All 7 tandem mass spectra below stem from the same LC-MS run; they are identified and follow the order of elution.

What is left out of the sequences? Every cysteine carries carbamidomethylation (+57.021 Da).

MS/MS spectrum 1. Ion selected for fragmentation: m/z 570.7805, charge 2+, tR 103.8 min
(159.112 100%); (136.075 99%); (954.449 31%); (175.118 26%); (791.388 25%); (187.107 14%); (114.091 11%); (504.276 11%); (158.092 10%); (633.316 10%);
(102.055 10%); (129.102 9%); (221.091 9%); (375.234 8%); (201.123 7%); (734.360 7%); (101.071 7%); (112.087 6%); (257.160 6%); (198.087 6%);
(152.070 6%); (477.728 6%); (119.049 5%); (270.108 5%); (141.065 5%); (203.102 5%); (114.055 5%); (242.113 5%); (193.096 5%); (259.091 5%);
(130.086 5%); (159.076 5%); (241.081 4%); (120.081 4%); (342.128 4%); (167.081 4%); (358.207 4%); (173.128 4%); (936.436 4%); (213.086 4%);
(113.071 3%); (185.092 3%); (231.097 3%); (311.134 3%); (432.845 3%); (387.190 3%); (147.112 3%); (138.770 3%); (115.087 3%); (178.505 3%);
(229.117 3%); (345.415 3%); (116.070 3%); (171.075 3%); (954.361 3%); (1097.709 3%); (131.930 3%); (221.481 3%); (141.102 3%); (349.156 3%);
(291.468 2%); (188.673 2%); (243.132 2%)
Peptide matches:
#1 SVYGTEETVR (0.99)
Elemental formula: C48H77N13O19
Precursor mass error: +0.5 ppm
Share of listed intensity explained: 76%
Matched peaks:
102.055  immonium E
112.087  immonium R-NH3
136.075  immonium Y
141.065  internal GT-H2O
158.092  y1-NH3
159.076  internal GT
159.112  a2
173.128  internal TV-CO
175.118  y1
187.107  b2
193.096  internal YG-CO
201.123  internal TV
203.102  internal TE-CO
213.086  internal TE-H2O
221.091  internal YG
231.097  internal TE
241.081  internal EE-H2O
257.160  y2-NH3
259.091  internal EE
358.207  y3-NH3
375.234  y3
387.190  y7-H2O²⁺
477.728  y8²⁺
504.276  y4
633.316  y5
734.360  y6
791.388  y7
936.436  y8-H2O
954.449  y8

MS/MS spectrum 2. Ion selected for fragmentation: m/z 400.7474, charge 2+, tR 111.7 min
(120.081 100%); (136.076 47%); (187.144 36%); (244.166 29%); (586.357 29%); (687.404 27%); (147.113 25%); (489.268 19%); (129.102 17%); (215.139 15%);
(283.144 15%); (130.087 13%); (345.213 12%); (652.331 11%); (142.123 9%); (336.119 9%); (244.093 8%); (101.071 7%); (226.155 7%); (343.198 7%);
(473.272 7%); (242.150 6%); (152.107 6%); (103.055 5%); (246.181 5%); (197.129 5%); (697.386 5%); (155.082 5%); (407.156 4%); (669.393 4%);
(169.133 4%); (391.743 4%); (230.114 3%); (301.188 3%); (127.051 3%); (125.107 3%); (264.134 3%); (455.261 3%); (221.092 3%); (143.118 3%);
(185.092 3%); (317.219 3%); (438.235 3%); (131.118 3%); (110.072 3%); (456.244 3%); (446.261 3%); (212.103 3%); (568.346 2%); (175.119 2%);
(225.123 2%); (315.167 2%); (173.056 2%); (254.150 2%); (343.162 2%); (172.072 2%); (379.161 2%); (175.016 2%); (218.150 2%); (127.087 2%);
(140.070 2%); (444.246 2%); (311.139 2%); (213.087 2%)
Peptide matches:
#1 LTIQTPK (0.99)
Elemental formula: C36H65N9O11
Precursor mass error: -0.1 ppm
Share of listed intensity explained: 44%
Matched peaks:
101.071  immonium Q
129.102  y1-H2O
130.087  y1-NH3
147.113  y1
187.144  a2
197.129  b2-H2O
215.139  b2
226.155  y2-H2O
244.166  y2
343.198  internal TIQ
345.213  y3
391.743  prec-H2O²⁺
444.246  internal TIQT
455.261  y4-H2O
456.244  y4-NH3
473.272  y4
568.346  y5-H2O
586.357  y5
669.393  y6-H2O
687.404  y6

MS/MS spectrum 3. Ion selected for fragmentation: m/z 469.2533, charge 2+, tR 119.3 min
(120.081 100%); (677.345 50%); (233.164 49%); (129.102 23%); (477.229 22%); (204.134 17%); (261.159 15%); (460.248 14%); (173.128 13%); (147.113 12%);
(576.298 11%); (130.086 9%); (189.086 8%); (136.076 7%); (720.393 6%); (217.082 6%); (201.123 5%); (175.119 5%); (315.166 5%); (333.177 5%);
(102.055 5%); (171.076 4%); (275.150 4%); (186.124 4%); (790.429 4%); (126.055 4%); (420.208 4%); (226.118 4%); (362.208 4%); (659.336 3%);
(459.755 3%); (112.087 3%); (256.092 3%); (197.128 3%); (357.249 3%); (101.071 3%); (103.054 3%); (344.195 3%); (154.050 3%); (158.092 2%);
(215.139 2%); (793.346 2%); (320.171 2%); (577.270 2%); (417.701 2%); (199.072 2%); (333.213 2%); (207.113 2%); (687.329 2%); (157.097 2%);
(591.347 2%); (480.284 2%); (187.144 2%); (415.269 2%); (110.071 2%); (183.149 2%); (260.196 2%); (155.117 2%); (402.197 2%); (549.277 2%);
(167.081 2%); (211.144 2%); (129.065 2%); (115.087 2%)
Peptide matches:
#1 FLTVGSEGK (0.99)
Elemental formula: C42H68N10O14
Precursor mass error: +0.4 ppm
Share of listed intensity explained: 81%
Matched peaks:
102.055  immonium E
120.081  immonium F
129.102  y1-H2O
130.086  y1-NH3
147.113  y1
157.097  internal VG
173.128  internal TV-CO
186.124  y2-H2O
187.144  internal LT-CO
189.086  internal SE-CO
197.128  internal LT-H2O
199.072  internal SE-H2O
201.123  internal TV
204.134  y2
215.139  internal LT
217.082  internal SE
233.164  a2
261.159  b2
315.166  y3-H2O
333.177  y3
344.195  b3-H2O
362.208  b3
402.197  y4-H2O
420.208  y4
460.248  prec-H2O²⁺
477.229  y5
576.298  y6
659.336  y7-H2O
677.345  y7
790.429  y8

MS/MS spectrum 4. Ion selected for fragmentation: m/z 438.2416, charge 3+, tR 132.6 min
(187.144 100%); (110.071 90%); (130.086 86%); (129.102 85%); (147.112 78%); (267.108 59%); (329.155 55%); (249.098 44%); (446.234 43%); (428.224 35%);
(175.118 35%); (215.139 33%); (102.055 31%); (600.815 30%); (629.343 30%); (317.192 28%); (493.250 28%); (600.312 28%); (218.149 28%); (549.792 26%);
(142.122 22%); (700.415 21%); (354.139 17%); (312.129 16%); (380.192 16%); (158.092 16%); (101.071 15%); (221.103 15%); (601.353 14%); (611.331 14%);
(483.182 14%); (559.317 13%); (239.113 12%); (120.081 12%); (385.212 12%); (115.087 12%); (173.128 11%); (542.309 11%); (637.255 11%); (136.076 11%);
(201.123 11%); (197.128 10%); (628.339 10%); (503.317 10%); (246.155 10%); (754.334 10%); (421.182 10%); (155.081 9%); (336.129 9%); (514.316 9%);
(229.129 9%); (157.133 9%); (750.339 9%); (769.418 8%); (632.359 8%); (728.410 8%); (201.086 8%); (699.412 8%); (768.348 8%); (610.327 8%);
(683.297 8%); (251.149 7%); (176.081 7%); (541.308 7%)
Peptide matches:
#1 ITISEHEATIAK (0.99)
Elemental formula: C57H97N15O20
Precursor mass error: -0.3 ppm
Share of listed intensity explained: 51%
Organism: Brugia malayi
Matched peaks:
102.055  immonium E
110.071  immonium H
129.102  y1-H2O
130.086  y1-NH3
147.112  y1
187.144  a2
197.128  b2-H2O
201.123  y2-NH3
215.139  b2
218.149  y2
336.129  internal SEH-H2O
354.139  internal SEH
385.212  y7²⁺
483.182  internal SEHE
493.250  y9²⁺
503.317  y5
549.792  y10²⁺
600.312  y11²⁺
600.815  y11²⁺ 13C
632.359  y6
769.418  y7
Likely co-fragmented peptide: RGDVISVK/2 at m/z 437.26, with b3 329.155, b4 428.224, b5 541.308, b6 628.339

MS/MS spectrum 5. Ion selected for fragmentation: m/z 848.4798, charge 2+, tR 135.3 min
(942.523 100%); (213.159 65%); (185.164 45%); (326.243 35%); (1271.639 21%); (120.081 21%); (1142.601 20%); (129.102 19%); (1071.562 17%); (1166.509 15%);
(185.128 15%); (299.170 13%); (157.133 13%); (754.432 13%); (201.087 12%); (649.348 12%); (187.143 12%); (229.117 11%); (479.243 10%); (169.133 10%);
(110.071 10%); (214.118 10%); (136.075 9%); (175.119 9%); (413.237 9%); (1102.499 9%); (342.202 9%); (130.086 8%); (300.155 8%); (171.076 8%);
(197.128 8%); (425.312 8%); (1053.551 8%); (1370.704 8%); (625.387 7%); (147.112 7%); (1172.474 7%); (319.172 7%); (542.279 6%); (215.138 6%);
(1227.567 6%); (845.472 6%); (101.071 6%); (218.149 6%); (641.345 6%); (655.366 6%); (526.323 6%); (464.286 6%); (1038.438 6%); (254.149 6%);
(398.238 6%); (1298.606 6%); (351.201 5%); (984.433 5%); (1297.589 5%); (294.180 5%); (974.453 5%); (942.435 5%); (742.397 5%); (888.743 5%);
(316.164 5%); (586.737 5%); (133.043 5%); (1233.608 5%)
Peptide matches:
#1 IVLVEAEPPVGLGSSTK (0.99)
Elemental formula: C76H130N18O25
Precursor mass error: -0.2 ppm
Share of listed intensity explained: 65%
Organism: Brugia malayi
Matched peaks:
129.102  y1-H2O
130.086  y1-NH3
147.112  y1
169.133  internal PV-CO
185.164  a2
197.128  internal PV
201.087  internal EA
213.159  b2
229.117  internal VE
254.149  internal PVG
294.180  internal PPV
300.155  internal VEA
326.243  b3
342.202  internal LVE
351.201  internal PPVG
413.237  internal LVEA
425.312  b4
464.286  internal PPVGL
479.243  y5
625.387  b6
649.348  y7
742.397  y15²⁺
754.432  b7
845.472  y9
942.523  y10
1053.551  y11-H2O
1071.562  y11
1142.601  y12
1271.639  y13
1370.704  y14

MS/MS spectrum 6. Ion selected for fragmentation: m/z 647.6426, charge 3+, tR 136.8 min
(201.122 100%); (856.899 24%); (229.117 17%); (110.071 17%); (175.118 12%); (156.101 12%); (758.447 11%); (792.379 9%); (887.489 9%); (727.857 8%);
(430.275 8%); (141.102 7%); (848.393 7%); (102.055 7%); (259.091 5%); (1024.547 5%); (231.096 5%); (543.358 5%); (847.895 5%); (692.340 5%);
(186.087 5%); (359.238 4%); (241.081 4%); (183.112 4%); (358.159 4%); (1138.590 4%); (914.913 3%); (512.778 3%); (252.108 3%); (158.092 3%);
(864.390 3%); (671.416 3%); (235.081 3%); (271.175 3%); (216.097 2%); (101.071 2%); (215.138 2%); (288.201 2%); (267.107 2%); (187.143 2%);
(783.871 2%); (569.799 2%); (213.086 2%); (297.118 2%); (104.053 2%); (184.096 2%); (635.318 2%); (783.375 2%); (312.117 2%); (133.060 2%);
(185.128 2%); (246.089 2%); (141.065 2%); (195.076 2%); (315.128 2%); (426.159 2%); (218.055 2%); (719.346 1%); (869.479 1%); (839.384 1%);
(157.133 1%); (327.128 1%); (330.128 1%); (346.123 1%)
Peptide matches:
#1 DIEEANMNHESQLAALR (0.99)
Elemental formula: C79H129N25O30S
Precursor mass error: +0.1 ppm
Share of listed intensity explained: 86%
Matched peaks:
101.071  immonium Q
102.055  immonium E
104.053  immonium M
110.071  immonium H
157.133  internal LA-CO
158.092  y1-NH3
175.118  y1
185.128  internal LA
186.087  internal AN
201.122  a2
216.097  internal SQ
229.117  b2
231.096  internal EE-CO
241.081  internal EE-H2O
246.089  internal NM
252.108  internal NH
259.091  internal EE
267.107  internal HE
271.175  y2-NH3
288.201  y2
297.118  internal EAN-H2O
312.117  internal EEA-H2O
315.128  internal EAN
330.128  internal EEA
358.159  b3
359.238  y3
430.275  y4
512.778  y9²⁺
543.358  y5
569.799  y10²⁺
635.318  y11²⁺
671.416  y6
692.340  y12²⁺
719.346  y13-NH3²⁺
727.857  y13²⁺
758.447  y7
783.375  y14-H2O²⁺
783.871  y14-NH3²⁺
792.379  y14²⁺
847.895  y15-H2O²⁺
848.393  y15-NH3²⁺
856.899  y15²⁺
869.479  y8-H2O
887.489  y8
1024.547  y9
1138.590  y10

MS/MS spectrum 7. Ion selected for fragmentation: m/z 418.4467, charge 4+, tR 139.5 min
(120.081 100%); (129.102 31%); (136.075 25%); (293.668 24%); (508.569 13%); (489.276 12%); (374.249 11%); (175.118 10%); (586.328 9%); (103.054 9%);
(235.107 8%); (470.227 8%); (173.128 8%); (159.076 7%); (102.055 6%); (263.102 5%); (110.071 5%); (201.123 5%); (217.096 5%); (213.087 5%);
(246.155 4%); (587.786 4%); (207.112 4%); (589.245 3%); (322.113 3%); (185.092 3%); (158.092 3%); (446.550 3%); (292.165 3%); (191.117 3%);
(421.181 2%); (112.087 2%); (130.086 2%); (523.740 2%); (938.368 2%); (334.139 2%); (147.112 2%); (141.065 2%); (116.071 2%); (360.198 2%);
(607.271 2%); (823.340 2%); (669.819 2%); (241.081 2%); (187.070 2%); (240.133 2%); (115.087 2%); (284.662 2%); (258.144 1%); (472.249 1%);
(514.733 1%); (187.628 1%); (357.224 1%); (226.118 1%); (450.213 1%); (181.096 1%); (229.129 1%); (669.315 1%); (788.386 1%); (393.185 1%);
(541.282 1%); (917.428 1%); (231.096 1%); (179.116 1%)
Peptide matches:
#1 FDAYKEESDPDKAR (0.99)
Elemental formula: C72H107N19O27
Precursor mass error: -0.4 ppm
Share of listed intensity explained: 74%
Organism: Brugia malayi
Matched peaks:
102.055  immonium E
112.087  immonium R-NH3
120.081  immonium F
136.075  immonium Y
158.092  y1-NH3
159.076  internal DA-CO
175.118  y1
179.116  y3-NH3²⁺
185.092  internal DP-CO
187.070  internal DA
187.628  y3²⁺
213.087  internal DP
229.129  y2-NH3
235.107  a2
240.133  internal KE-H2O
246.155  y2
258.144  internal KE
263.102  b2
284.662  y5-H2O²⁺
292.165  internal YK
293.668  y5²⁺
334.139  b3
357.224  y3-NH3
374.249  y3
446.550  y11³⁺
450.213  y8-H2O²⁺
470.227  y12³⁺
472.249  y4-NH3
489.276  y4
508.569  y13³⁺
514.733  y9-H2O²⁺
523.740  y9²⁺
586.328  y5
587.786  y10²⁺
669.315  y11²⁺
669.819  y11²⁺ 13C
788.386  y7
917.428  y8

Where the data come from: The sample comes from Brugia malayi. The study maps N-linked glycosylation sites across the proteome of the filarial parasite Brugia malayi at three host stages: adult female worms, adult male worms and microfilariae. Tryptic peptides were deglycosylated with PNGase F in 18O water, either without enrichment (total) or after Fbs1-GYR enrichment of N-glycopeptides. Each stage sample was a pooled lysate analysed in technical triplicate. Sample conditions: material: whole worms; time: adult male; treatment: PNGase F deglycosylation in 18O water; extract: total tryptic peptides (no enrichment). Peptides were generated by digestion with trypsin. Spectra were acquired on Q Exactive.